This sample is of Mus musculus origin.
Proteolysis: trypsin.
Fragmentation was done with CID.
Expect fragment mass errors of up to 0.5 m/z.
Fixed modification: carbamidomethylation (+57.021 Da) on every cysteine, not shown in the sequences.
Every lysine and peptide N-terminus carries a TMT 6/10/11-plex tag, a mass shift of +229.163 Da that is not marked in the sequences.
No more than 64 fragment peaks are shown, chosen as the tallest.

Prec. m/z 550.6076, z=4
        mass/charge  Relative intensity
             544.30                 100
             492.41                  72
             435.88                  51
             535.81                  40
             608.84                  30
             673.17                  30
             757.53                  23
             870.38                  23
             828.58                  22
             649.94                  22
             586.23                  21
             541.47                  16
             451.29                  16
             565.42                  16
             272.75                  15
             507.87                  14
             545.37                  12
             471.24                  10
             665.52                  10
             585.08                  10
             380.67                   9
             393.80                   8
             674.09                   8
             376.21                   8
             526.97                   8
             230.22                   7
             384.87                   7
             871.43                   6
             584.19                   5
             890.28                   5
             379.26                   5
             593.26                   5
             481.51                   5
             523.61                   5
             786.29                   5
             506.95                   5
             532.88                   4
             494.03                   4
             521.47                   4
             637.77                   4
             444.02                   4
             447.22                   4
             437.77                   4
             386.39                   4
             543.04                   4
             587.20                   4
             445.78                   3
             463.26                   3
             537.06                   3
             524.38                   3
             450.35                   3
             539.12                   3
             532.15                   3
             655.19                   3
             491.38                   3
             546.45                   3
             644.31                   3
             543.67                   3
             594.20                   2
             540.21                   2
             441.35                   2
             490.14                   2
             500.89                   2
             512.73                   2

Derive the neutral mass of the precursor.
2198.401 Da, from (m/z − 1.00728) × 4.

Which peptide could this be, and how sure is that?
* IFPGLILSDIKPAK (confidence 99%)

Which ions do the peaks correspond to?
544.30 → y3
492.41 → b7 2+
435.88 → b6 2+
535.81 → b8 2+
608.84 → y7 2+
757.53 → b5
870.38 → b6
828.58 → b11 2+
649.94 → b10 2+
451.29 → y4 2+
565.42 → y6 2+
272.75 → y3 2+
507.87 → y5 2+
545.37 → y3 isotope
665.52 → y8 2+
376.21 → y1
871.43 → b6 isotope
447.22 → y2
644.31 → b4
490.14 → b2

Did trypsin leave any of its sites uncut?
Count: 0.